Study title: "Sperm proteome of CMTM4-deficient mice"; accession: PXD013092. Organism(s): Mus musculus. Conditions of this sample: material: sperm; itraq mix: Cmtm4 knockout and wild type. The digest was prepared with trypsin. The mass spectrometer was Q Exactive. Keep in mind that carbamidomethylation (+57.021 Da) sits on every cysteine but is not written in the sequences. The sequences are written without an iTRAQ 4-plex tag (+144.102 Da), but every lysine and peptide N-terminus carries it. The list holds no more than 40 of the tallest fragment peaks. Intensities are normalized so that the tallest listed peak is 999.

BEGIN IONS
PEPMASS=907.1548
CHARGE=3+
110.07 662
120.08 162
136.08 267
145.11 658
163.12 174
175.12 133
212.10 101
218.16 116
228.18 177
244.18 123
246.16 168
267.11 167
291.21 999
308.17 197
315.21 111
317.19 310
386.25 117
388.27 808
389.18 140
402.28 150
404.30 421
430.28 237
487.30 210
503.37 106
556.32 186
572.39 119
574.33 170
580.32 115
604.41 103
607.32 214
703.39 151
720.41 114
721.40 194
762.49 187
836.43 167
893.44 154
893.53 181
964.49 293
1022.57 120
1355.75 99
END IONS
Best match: TAIGSFN(+0.98)GALSTVPVHEMGTTVIK (high, 99%)
Modified residues: deamidation on N7 | Mass error: -2.9 ppm | Intensity explained: 66% | Bond coverage: 16 of 23 | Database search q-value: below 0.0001 | Order not fixed by the main ion series: G8-A9, L10-V13, P14-V15, E17-M18, G19-T20
Peak assignments: 291.21 -> y1, 110.07 -> imm(H), 145.11 -> tag ion, 404.30 -> y2, 317.19 -> b2, 964.49 -> b9, 430.28 -> b3, 487.30 -> b4, 721.40 -> b6, 762.49 -> y6, 556.32 -> b5-H2O, 574.33 -> b5, 246.16 -> b1, 836.43 -> b7, 267.11 -> internal-HE, 120.08 -> imm(F), 703.39 -> b6-H2O, 402.28 -> a3, 1022.57 -> y8, 218.16 -> a1, 580.32 -> y9²⁺, 503.37 -> y3, 604.41 -> y4, 1355.75 -> y11